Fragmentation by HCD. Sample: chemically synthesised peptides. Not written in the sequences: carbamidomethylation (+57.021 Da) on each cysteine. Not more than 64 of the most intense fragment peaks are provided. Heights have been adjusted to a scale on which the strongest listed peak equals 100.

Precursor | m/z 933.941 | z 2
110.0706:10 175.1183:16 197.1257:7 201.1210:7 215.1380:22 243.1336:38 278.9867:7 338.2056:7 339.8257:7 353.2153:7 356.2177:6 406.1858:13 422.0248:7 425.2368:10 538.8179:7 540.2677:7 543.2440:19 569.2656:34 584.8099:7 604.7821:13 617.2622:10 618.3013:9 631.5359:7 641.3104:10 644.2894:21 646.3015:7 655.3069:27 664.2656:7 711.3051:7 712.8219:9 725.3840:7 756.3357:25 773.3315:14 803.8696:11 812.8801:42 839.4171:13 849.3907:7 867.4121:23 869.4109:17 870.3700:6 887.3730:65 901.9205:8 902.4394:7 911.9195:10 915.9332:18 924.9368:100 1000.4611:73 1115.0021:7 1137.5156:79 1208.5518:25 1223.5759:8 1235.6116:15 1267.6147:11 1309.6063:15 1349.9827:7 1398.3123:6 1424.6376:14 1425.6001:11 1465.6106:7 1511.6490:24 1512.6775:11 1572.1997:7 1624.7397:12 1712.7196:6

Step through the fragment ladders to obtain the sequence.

The precursor, m/z 933.941 with charge state 2+, has neutral mass 1865.867 Da.

The y ions, taken from the C-terminus, build up from water plus a proton (19.018):
y1 175.1183: +156.1005 = R
y3 406.1858: +231.0675 = a gap consistent with A + C(+57.02)
y4 543.2440: +137.0582 = H
y5 644.2894: +101.0454 = T
y6 773.3315: +129.0421 = E
y7 887.3730: +114.0415 = N
y8 1000.4611: +113.0881 = L/I
y9 1137.5156: +137.0545 = H
y10 1208.5518: +71.0362 = A
y11 1309.6063: +101.0545 = T
y12 1424.6376: +115.0313 = D
y14 1624.7397: +200.1021 = a gap consistent with L/I + S, or T + V
The last y ion falls 242.14 short of MH+, which corresponds to a gap consistent with E + L/I, or K + N

We read the b series from the N-terminus, starting from a proton (1.007):
b2 243.1336: +242.1263 = a gap consistent with E + L/I, or K + N
b3 356.2177: +113.0841 = L/I
b(n) 867.4121: +511.1944 = a gap, left open
b(n) 1223.5759: +356.1638 = a gap, left open

The complement of y 1424.6376 lies 87.03 from b 356.2177: S

Combined: [242.1263 Da]LSDTAHLNETH[231.0675 Da]R. These steps give only the mass of each gap. L = Leu or Ile.

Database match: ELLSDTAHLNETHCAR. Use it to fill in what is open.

- EL: calculated 242.127, observed 242.1263
- C(+57.02)A: calculated 231.068, observed 231.0675
Peptide mass: 1865.869 Da (calculated).

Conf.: 99%
What each peak is: {"prec-H2O++": 924.9368, "y9": 1137.5156, "y8": 1000.4611, "y7": 887.3730, "y14++": 812.8801, "b2": 243.1336, "y9++": 569.2656, "y11++": 655.3069, "y10": 1208.5518, "y13++": 756.3357, "y13": 1511.6490, "b8": 867.4121, "a2": 215.1380, "y5": 644.2894, "y4": 543.2440, "y15++": 869.4109, "y1": 175.1183, "y11": 1309.6063, "y12": 1424.6376, "y6": 773.3315, "y3": 406.1858, "y10++": 604.7821, "y14": 1624.7397, "y14-H2O++": 803.8696, "b6-H2O": 641.3104, "b4-H2O": 425.2368, "Imm-H": 110.0706, "y12++": 712.8219, "b11": 1223.5759, "internal-LS": 201.1210, "b5-H2O": 540.2677, "b3-H2O": 338.2056, "y11-H2O++": 646.3015, "b3": 356.2177}